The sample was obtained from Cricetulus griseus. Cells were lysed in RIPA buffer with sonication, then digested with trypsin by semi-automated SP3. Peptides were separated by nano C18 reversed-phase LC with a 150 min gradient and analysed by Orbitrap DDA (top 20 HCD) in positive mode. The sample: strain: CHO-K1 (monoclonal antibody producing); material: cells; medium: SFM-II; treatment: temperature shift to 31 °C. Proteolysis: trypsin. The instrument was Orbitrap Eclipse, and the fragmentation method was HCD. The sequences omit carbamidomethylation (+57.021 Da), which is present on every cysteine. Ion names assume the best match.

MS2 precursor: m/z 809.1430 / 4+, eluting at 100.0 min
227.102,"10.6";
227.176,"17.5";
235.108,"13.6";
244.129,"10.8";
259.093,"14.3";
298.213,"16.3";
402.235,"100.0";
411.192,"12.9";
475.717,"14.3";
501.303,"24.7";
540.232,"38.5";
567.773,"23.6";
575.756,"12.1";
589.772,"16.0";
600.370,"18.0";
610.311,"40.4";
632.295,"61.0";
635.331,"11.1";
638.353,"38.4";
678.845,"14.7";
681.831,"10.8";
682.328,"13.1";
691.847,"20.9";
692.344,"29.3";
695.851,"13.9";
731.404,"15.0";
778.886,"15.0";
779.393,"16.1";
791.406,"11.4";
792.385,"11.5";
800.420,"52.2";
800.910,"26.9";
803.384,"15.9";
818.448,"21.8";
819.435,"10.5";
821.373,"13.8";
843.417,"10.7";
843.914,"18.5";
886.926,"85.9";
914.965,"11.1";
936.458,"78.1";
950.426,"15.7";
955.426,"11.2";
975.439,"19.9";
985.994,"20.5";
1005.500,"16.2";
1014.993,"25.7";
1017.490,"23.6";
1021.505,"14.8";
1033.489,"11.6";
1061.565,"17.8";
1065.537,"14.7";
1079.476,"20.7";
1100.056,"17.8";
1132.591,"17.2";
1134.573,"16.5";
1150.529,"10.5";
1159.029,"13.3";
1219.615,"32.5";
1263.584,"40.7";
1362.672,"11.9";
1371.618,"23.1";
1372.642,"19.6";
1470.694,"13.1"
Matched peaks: 402.235: y4; 501.303: y5 +V; 600.370: y6 +V; 731.404: y7 +M; 818.448: y8 +S; 1061.565: y11 +SGV; 1132.591: y12 +A; 635.331: y13++ +H; 678.845: y14++ +S; 778.886: y16++ +AE; 843.417: y17++ +E; 886.926: y18++ +S; 936.458: y19++ +V; 985.994: y20++ +V; 1005.500: b9; 567.773: b10++ +E; 1263.584: b11 +E; 632.295: b11++; 681.831: b12++ +V; 1159.029: b22++; 800.420: y8-H2O; 1150.529: b22-NH3++; 244.129: internal-SGV; 259.093: internal-EE; 682.328: b12++ isotope; 779.393: y16++ isotope; 843.914: y17++ isotope
Match: IAPQHESLEEEVVSEAESHASGVSMVVPSAK
ID confidence: confident, 99%
Elemental formula: C137H221N37O51S
Error: -4.0 ppm
Share of listed intensity explained: 52%
Cleavages seen: 17 of 30
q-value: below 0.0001
Protein: Deoxynucleotidyltransferase terminal-interacting protein 2 (Dnttip2, G3IG95)
Position in protein: 124-154
Protein's organism: Cricetulus griseus
Precursor neutral mass: 3232.543 Da